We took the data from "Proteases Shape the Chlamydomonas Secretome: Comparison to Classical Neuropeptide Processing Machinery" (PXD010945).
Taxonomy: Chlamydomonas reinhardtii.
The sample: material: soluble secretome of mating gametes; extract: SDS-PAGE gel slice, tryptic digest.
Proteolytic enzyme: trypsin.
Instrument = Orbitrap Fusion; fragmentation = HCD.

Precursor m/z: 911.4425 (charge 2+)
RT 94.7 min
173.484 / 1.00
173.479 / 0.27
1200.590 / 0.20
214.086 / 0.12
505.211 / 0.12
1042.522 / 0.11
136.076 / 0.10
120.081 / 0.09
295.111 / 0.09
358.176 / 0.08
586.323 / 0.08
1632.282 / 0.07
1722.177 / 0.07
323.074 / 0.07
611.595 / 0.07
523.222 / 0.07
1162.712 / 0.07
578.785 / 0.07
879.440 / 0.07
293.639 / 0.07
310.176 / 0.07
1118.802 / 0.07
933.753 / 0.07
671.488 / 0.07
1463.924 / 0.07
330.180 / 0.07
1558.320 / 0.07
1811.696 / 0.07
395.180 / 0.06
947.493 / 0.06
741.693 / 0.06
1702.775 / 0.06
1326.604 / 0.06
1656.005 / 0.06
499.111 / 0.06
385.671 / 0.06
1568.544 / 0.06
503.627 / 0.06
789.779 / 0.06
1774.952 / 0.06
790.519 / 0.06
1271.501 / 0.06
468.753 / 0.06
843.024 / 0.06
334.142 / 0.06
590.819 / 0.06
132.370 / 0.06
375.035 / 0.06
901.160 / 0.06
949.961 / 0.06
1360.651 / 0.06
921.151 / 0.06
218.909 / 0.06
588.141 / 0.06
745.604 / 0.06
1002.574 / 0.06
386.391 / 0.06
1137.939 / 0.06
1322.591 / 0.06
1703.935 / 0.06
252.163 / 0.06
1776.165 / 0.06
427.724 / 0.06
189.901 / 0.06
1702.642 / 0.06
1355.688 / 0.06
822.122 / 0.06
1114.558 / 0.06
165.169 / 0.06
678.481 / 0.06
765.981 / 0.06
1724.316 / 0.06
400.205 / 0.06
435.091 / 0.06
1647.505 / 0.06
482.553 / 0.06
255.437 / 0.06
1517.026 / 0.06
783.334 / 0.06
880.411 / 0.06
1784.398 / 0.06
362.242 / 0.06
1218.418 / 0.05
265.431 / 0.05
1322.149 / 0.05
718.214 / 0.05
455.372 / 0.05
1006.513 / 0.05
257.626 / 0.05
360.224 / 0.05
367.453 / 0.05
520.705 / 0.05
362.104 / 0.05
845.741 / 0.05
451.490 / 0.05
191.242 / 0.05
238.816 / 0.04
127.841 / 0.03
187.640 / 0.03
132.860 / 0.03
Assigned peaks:
310.18	y2
586.32	y4
1042.52	y9
1200.59	y11
523.22	b4
358.18	b3-18
505.21	b4-18
879.44	parent-64^2
120.08	immonium F
136.08	immonium Y
Possible sequences: {"EVFM[Oxidation]VSAGDGNLYLYK": "strong"}
PTMs: oxidation on M4 | Calculated monoisotopic mass: 1820.8655 Da | Precursor error: +2.7 ppm | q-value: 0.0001 | Protein: Dynein axonemal assembly factor 10 (dnaaf10, A8J3F6) | Residues: 274-289 | Protein's organism: Chlamydomonas reinhardtii | Neutral mass: 1820.870 Da | Stretches of unproven order: E1-M4, S6-A7, G8-L12, Y13-L14, Y15-K16